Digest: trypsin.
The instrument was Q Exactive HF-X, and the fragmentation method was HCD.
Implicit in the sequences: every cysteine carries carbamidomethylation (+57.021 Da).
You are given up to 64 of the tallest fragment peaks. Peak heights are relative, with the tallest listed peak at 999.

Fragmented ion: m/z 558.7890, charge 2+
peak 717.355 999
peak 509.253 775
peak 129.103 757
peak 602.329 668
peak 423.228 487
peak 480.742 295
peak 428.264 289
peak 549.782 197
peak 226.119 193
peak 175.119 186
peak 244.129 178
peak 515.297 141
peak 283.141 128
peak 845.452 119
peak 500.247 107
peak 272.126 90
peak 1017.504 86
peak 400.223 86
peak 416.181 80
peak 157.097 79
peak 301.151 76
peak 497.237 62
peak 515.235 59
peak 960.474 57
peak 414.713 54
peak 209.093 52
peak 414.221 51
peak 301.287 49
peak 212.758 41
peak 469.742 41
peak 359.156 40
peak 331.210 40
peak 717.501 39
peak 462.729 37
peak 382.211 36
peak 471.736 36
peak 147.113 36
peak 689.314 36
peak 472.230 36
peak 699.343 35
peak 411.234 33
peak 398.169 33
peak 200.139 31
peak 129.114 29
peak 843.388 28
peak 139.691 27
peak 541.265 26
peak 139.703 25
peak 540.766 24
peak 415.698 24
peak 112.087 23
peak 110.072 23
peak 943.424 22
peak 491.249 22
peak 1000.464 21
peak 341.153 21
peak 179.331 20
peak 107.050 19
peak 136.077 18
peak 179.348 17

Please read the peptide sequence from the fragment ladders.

The precursor sits at m/z 558.7890 with charge 2+, so the neutral mass is 1115.563 Da.

We read the y series from the C-terminus, starting from water plus a proton (19.018):
y1 175.119: +156.101 = R
y(n) 331.210: +156.091 = maybe R, or G + V; order not shown
y(n) 428.264: +97.054 = P
y(n) 515.297: +87.033 = S
y(n) 602.329: +87.032 = S
y(n) 717.355: +115.026 = D
y(n) 845.452: +128.097 = K
y(n) 960.474: +115.022 = D
y(n) 1017.504: +57.030 = G
Gap from the last y ion to MH+: 99.07 = V

b fragments, read from the N-terminus, starting with one proton (1.007):
b(n) 157.097: +156.090 = maybe R, or G + V; order not shown
b(n) 272.126: +115.029 = D
b(n) 400.223: +128.097 = K
b(n) 689.314: +289.091 = maybe C(+57.02) + E; order not shown
b(n) 843.388: +154.074 = maybe G + P; order not shown
From the last b ion up to MH+ less water: 255.17 = maybe R + V; order not shown

From b 843.388, y 331.210 and the neutral mass: 57.02 = G
From b 843.388, y 175.119 and the neutral mass: 99.07 = V

Peptide match VGDKDSSPGVR; calc. mass 1115.557 Da.

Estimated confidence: almost certain, 99%
Peak assignments:
175.119 y1
331.210 y3
428.264 y4
515.297 y5
602.329 y6
717.355 y7
845.452 y8
423.228 y8++
960.474 y9
480.742 y9++
1017.504 y10
509.253 y10++
157.097 b2
272.126 b3
400.223 b4
689.314 b7
843.388 b9
471.736 b10++
411.234 y4-NH3
699.343 y7-H2O
414.221 y8-H2O++
414.713 y8-NH3++
472.230 y9-NH3++
1000.464 y10-NH3
500.247 y10-H2O++
382.211 b4-H2O
497.237 b5-H2O
462.729 b10-H2O++
129.103 a2
244.129 a3
549.782 parent-H2O++
301.151 internal GDK
359.156 internal DKD
416.181 internal GDKD
112.087 Imm-R-NH3
129.114 Imm-R